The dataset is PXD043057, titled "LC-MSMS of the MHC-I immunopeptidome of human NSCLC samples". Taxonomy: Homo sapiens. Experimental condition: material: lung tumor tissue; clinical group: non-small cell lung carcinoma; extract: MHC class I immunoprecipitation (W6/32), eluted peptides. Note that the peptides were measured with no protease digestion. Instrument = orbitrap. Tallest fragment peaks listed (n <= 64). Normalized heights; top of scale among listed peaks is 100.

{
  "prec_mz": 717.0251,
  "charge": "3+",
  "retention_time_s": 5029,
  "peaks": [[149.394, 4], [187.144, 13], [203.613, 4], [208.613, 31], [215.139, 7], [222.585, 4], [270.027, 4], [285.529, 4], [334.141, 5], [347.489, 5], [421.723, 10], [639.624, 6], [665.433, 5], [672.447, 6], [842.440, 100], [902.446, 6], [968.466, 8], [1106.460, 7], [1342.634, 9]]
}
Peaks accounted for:
* 842.440 = y7+
* 421.723 = y7++
* 902.446 = y16++
* 215.139 = b2+
* 187.144 = a2+
* 334.141 = FGE internal
Putative peptide: LTMFGEKLNGTDPEDVIRN
P(correct): 0.60
Precursor neutral mass: 2148.053 Da